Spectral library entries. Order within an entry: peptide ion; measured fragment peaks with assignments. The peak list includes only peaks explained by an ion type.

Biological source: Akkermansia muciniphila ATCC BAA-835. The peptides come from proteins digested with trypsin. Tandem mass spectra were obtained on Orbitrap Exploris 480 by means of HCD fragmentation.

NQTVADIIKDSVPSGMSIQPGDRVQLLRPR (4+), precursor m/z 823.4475
226.082, 15 (b(2)-NH3)
243.109, 33 (b(2))
326.146, 12 (b(3)-H2O)
344.156, 10 (b(3))
425.214, 14 (b(4)-H2O)
519.339, 7 (y(8)(2+))
584.304, 10 (b(11)-H2O(2+))
593.310, 5 (b(11)(2+))
645.382, 4 (y(11)-NH3(2+))
653.888, 19 (y(11)(2+))
669.703, 84 (y(18)(3+))
717.917, 9 (y(12)(2+))
725.352, 4 (b(7)-NH3)
742.373, 5 (b(7))
774.460, 6 (y(13)(2+))
774.961, 7 (y(13)(2+) M+1)
809.471, 4 (y(14)-NH3(2+))
812.778, 8 (y(22)(3+))
817.972, 11 (y(14)(2+))
819.193, 6 (p-NH3(4+))
819.447, 8 (p-NH3(4+) M+1)
819.692, 7 (p-NH3(4+) M+2)
850.474, 5 (y(23)(3+))
855.454, 4 (b(8))
883.501, 6 (y(15)(2+))
888.165, 4 (y(24)(3+))
912.010, 11 (y(16)(2+))
926.504, 13 (y(25)(3+))
946.515, 4 (y(17)-H2O(2+))
947.023, 5 (y(17)-H2O(2+) M+1)
950.188, 21 (y(26)(3+))
955.524, 15 (y(17)(2+))
983.215, 11 (y(27)(3+))
983.544, 28 (b(9))
995.046, 23 (y(18)-H2O(2+))
995.543, 31 (y(18)-NH3(2+))
1004.050, 100 (y(18)(2+))
1016.896, 29 (y(28)(3+))
1097.110, 7 (y(20)(2+))
1097.597, 9 (p(3+))
1098.581, 4 (b(10))
1154.615, 8 (y(21)(2+))
1167.602, 5 (b(11)-H2O)
1185.613, 8 (b(11))
1218.660, 5 (y(22)(2+))
1266.666, 10 (b(12)-H2O)
1284.674, 11 (b(12))
Estimated probability: 0.99

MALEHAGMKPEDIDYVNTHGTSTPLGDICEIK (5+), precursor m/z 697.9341
104.053, 12 (immonium M)
110.071, 9 (immonium H)
129.102, 23 (y(1)-H2O)
136.076, 12 (immonium Y)
147.113, 8 (y(1))
203.085, 8 (b(2))
260.197, 12 (y(2))
383.193, 7 (internal-PLGD)
492.249, 24 (y(4))
494.262, 27 (y(9)(2+))
582.267, 7 (b(5))
605.334, 22 (y(5))
653.306, 8 (b(6))
655.796, 9 (b(12)(2+))
712.339, 7 (b(13)(2+))
720.360, 15 (y(6))
737.336, 8 (b(20)(3+))
769.853, 16 (b(14)(2+))
771.022, 19 (b(21)(3+))
777.381, 100 (y(7))
800.034, 14 (b(22)(3+))
833.721, 14 (b(23)(3+))
841.377, 6 (b(8))
851.382, 10 (b(15)(2+))
890.465, 18 (y(8))
969.467, 9 (b(9))
987.517, 7 (y(9))
Estimated probability: 0.99